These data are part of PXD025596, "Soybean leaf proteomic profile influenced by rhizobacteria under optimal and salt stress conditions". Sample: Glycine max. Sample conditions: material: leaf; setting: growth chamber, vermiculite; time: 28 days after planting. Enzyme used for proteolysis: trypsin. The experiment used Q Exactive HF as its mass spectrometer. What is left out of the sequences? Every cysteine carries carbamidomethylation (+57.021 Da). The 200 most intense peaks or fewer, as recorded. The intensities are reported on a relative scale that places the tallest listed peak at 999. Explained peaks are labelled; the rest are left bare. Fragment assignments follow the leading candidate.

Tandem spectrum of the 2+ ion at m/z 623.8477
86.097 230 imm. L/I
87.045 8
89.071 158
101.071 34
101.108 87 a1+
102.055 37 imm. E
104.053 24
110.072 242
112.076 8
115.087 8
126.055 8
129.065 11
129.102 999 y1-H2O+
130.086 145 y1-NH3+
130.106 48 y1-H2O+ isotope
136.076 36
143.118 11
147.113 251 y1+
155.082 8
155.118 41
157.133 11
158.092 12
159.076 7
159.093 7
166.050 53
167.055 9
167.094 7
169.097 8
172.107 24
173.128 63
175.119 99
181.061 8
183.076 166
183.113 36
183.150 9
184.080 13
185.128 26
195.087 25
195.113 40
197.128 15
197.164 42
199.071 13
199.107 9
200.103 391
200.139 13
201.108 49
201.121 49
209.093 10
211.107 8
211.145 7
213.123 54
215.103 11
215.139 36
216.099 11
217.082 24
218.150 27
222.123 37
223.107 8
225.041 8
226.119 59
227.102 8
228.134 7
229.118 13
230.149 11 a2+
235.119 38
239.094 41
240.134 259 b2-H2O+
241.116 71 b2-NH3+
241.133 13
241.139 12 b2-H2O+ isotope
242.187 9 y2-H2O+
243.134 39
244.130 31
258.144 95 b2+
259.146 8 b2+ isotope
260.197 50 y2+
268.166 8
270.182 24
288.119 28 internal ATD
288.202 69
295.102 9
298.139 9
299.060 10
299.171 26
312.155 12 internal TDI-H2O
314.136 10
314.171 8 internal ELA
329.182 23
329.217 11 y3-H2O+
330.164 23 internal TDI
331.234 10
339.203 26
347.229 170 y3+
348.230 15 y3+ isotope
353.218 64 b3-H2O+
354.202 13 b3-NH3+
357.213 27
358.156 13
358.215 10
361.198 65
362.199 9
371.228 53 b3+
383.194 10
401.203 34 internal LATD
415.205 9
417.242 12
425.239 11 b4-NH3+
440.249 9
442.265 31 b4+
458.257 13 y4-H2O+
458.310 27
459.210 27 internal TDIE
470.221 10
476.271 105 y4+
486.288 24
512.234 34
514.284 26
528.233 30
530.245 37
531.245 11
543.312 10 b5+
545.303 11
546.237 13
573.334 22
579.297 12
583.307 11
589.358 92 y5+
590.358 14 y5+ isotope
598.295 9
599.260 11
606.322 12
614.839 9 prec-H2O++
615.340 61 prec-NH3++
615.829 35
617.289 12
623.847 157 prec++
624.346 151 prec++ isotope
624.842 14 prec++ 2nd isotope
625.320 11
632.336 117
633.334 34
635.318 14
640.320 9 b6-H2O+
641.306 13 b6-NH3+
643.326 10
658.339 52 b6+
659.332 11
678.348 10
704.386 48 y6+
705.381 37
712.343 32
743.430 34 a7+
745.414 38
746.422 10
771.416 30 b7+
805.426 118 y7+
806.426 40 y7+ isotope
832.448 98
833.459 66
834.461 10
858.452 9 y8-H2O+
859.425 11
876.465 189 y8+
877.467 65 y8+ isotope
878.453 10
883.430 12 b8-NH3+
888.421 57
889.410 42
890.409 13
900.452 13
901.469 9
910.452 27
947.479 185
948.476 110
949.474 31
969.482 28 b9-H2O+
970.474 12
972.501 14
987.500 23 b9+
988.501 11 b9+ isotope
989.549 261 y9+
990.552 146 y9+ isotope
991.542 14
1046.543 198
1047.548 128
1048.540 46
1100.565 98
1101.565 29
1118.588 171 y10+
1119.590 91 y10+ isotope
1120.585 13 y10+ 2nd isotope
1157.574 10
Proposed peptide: KELATDIESLK (very strong)
Molecular formula: C54H95N13O20; Calculated mass: 1245.6816 Da; Error: -0.6 ppm; Explained intensity: 51%; Bonds covered: 10 of 10
Apparently also in the isolation window: AQVDSLSQELR, charge 2, m/z 623.32; its peaks: 175.119 [y1+]; 200.103 [b2+]; 288.202 [y2+]; 299.171 [b3+]; 417.242 [y3+]; 545.303 [y4+]; 632.336 [y5+]; 745.414 [y6+]; 832.448 [y7+]; 947.479 [y8+]; 1046.543 [y9+]